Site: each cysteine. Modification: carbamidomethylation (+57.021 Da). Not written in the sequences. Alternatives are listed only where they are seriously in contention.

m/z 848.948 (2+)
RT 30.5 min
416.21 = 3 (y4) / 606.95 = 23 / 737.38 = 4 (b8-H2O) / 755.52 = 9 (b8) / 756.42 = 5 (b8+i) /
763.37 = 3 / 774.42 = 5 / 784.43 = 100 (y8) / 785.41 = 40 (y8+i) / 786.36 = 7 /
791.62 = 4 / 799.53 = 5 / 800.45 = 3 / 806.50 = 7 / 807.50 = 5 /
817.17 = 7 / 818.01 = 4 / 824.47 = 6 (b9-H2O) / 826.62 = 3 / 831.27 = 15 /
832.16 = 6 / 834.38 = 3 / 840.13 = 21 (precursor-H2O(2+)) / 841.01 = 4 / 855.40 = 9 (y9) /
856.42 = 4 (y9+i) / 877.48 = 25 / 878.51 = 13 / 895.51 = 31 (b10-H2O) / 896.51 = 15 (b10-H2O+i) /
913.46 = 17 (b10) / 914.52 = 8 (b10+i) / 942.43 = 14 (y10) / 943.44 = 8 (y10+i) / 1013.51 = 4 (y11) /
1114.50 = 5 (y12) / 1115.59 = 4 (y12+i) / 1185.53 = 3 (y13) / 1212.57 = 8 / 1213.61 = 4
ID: IDAVIATASAPPSSSPGR (probable, 90%)
Mods: none | Share of listed intensity explained: 67% | Bond coverage: 7 of 17 | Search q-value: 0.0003 | Precursor neutral mass: 1695.881 Da | Residues the ladder does not order: I1-I5, P11-S14, S15-R18

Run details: Experimental condition: run type: standard; material: synthetic tryptic peptide pool. Acquisition: CID on Orbitrap Fusion ETD. The fragment scans are low resolution (about ±0.5 m/z). No biological sample was used; the peptides were synthesised.